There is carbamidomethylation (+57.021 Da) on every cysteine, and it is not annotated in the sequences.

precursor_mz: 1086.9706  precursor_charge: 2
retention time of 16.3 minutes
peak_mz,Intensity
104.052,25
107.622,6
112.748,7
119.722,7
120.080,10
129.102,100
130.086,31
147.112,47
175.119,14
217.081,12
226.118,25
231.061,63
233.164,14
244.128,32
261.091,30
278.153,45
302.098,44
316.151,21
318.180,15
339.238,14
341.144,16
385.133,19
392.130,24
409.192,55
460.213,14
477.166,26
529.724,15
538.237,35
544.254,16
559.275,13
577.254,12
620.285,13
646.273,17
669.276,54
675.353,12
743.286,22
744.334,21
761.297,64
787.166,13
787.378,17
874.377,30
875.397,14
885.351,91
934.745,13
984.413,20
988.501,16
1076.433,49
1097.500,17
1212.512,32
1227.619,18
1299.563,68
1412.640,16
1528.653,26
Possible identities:
#1 DDATDKDLSDLVSEMEMMK: 0.99
Modified residues: none
Molecular formula: C87H145N21O37S3
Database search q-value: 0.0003
Precursor neutral mass: 2171.927 Da
Peak assignments: 104.052 imm M | 129.102 y(1)-H2O | 130.086 y(1)-NH3 | 147.112 y(1) | 217.081 int. TD | 231.061 b(2) | 244.128 int. DK | 261.091 int. EM | 278.153 y(2) | 302.098 b(3) | 316.151 int. DLS | 385.133 b(4)-H2O | 392.130 int. MEM | 409.192 y(3) | 477.166 int. SEME | 538.237 y(4) | 646.273 b(6) | 669.276 y(5) | 743.286 b(7)-H2O | 761.297 b(7) | 874.377 b(8) | 885.351 y(7) | 984.413 y(8) | 1076.433 b(10) | 1097.500 y(9) | 1212.512 y(10) | 1299.563 y(11) | 1412.640 y(12)

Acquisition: Protease for the digest: trypsin. Mass spectrometer used: Orbitrap Fusion Lumos.